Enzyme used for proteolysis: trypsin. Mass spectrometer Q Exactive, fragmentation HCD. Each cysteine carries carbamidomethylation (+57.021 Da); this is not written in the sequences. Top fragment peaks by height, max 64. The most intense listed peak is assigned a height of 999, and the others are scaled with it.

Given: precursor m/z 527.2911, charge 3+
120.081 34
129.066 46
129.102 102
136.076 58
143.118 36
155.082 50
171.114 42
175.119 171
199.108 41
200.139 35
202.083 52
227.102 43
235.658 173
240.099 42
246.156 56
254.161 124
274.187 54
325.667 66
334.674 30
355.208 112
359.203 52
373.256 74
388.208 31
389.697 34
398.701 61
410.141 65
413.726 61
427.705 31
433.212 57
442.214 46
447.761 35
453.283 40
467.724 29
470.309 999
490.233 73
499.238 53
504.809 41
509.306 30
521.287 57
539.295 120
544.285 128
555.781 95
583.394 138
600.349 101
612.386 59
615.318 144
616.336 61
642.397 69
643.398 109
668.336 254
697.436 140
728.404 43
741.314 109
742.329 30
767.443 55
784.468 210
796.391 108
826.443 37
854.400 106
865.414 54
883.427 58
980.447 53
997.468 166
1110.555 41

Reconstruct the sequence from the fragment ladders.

Since the precursor at m/z 527.2911 has charge 3+, its neutral mass is 1578.851 Da.

y ions, from the C-terminus, starting at water plus a proton (19.018):
y1 175.119: +156.101 = R
y2 274.187: +99.068 = V
y3 373.256: +99.069 = V
y4 470.309: +97.053 = P
y5 583.394: +113.085 = L/I
y6 697.436: +114.042 = N
y7 784.468: +87.032 = S
Delta mass, final y ion to intact peptide (MH+): 795.39 = a stretch that the mass alone does not identify

Reading the b ions from the N-terminus, with a proton (1.007) as the start:
b2 254.161: +253.154 = a mass that would fit P + R
b3 355.208: +101.047 = T
b5 539.295: +184.087 = a mass that would fit P + S
b6 668.336: +129.041 = E
b7 796.391: +128.055 = Q
b8 883.427: +87.036 = S
b9 997.468: +114.041 = N
b10 1110.555: +113.087 = L/I

From these steps alone: [253.154]T[184.087]EQSNLPVVR. Each L may be isoleucine.

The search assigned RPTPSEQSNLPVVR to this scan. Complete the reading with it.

- RP: calculated 253.154, observed 253.154
- PS: calculated 184.085, observed 184.087
Total: 1578.848 Da calculated, 1578.851 Da from the precursor.

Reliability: 0.99
Identified fragments:
m/z 175.119: y1
m/z 274.187: y2
m/z 373.256: y3
m/z 470.309: y4
m/z 235.658: y4++
m/z 583.394: y5
m/z 697.436: y6
m/z 784.468: y7
m/z 521.287: y9++
m/z 254.161: b2
m/z 355.208: b3
m/z 539.295: b5
m/z 668.336: b6
m/z 334.674: b6++
m/z 796.391: b7
m/z 398.701: b7++
m/z 883.427: b8
m/z 442.214: b8++
m/z 997.468: b9
m/z 499.238: b9++
m/z 1110.555: b10
m/z 555.781: b10++
m/z 453.283: y4-NH3
m/z 767.443: y7-NH3
m/z 447.761: y8-H2O++
m/z 325.667: b6-H2O++
m/z 389.697: b7-H2O++
m/z 865.414: b8-H2O
m/z 433.212: b8-H2O++
m/z 980.447: b9-NH3
m/z 490.233: b9-H2O++
m/z 171.114: int(PT-CO)
m/z 199.108: int(PT)
m/z 202.083: int(SN)
Looks chimeric with: ERENPDLLAGQPSR [z=3] - y3 359.203, y5 544.285, y6 615.318, y7 728.404, b6 741.314, b7 854.400